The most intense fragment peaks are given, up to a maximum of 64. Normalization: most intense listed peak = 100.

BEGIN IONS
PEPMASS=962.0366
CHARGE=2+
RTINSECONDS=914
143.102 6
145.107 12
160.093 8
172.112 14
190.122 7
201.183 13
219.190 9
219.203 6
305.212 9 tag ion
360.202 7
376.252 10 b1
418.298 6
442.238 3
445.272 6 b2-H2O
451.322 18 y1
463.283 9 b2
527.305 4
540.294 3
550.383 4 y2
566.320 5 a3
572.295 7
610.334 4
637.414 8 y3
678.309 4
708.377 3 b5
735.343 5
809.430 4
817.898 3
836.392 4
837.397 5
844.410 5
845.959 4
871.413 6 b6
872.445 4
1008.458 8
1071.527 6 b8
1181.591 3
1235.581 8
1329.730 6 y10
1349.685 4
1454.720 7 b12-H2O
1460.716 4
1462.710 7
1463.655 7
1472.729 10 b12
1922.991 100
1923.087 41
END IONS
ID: [iTRAQ8plex]-ASMGGYISSQSVK[iTRAQ8plex] [confident, 99%]
Molecular formula: C69[13C]14H139N21[15N]2O26S
Theoretical neutral mass: 1922.0393 Da
Mass error: +10.1 ppm
Explained intensity: 25%
Backbone bonds with an ion: 9 of 12
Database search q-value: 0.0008
Precursor neutral mass: 1922.059 Da

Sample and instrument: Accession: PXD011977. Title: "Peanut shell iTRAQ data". Material from Arachis hypogaea was analysed. The sample: run type: fraction series; material: shell; extract: high-pH reversed-phase peptide fraction; itraq channels: mixed treatment conditions. Digestion: trypsin. Source instrument: TripleTOF 5600.